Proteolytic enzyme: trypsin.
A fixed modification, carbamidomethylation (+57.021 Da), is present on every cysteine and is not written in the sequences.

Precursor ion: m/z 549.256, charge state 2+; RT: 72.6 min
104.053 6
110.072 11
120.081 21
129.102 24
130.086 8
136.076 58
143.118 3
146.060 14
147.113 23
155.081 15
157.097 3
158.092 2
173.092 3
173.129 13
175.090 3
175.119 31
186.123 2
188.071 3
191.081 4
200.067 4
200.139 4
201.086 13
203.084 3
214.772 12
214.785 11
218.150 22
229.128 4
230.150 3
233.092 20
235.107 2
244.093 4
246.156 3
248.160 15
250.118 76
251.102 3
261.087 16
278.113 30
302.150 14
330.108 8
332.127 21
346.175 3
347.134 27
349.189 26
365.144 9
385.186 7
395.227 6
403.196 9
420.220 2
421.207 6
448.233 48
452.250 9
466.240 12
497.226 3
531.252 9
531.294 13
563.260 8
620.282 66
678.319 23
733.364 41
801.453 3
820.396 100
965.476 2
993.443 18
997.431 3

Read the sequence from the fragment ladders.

A precursor at m/z 549.256 with charge 2+ means a neutral mass of 1096.497 Da.

y ladder from the C-terminus, baseline water + proton = 19.018:
y1 175.119: +156.101 = R
y2 246.156: +71.037 = A
y4 448.233: +202.077 = a gap consistent with A + M, or D + S, or T + T
y5 563.260: +115.027 = D
y6 620.282: +57.022 = G
y7 733.364: +113.082 = L/I
y8 820.396: +87.032 = S
Interval from the last y ion to the full peptide (MH+): 277.11 = a gap consistent with N + Y

b series | from N-terminus | start H+ (1.007):
b2 278.113: +277.106 = a gap consistent with N + Y
b3 365.144: +87.031 = S

Reading, N- to C-terminus: <gap 277.106>SLGD<gap 202.077>AR (unresolved stretches are given as masses). Leu and Ile weigh the same, so both are written L.

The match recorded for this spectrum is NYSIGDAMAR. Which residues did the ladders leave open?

277.106: NY, 277.106 by calculation
202.077: AM, 202.078 by calculation
Calculated mass 1096.497 Da; observed 1096.497 Da.

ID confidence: 99%
Assignments:
* 820.396 = y8
* 250.118 = a2
* 620.282 = y6
* 136.076 = immonium Y
* 448.233 = y4
* 733.364 = y7
* 175.119 = y1
* 278.113 = b2
* 347.134 = b3-H2O
* 233.092 = int YS-H2O
* 261.087 = b2-NH3
* 365.144 = b3
* 563.260 = y5
* 104.053 = immonium M
* 421.207 = int YSIG
* 229.128 = y2-NH3
* 244.093 = int GDA
* 246.156 = y2
* 251.102 = int YS
* 203.084 = int AM
* 175.090 = int AM-CO
* 158.092 = y1-NH3